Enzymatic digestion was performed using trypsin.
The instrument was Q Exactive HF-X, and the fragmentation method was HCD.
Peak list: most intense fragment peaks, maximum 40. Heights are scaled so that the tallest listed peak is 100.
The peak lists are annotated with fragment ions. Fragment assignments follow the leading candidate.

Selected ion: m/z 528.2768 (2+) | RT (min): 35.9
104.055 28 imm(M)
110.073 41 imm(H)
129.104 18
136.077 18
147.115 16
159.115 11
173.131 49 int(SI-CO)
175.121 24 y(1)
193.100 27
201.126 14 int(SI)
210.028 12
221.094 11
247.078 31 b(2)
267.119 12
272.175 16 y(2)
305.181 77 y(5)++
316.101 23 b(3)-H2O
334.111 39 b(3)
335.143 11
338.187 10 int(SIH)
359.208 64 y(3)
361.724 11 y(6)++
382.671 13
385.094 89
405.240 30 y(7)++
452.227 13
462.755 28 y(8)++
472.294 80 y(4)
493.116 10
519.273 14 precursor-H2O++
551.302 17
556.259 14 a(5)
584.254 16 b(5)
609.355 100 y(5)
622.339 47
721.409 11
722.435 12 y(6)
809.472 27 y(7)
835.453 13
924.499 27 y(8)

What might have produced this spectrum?
MDSIHLSPR
ID confidence: 99%

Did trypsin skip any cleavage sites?
No missed cleavages.

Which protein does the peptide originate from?
SAM-dependent methyltransferase (KII88_06240, A0AB35FZI4, Leuconostoc gelidum), residues 1 to 9; number of other genes with the same peptide: 1.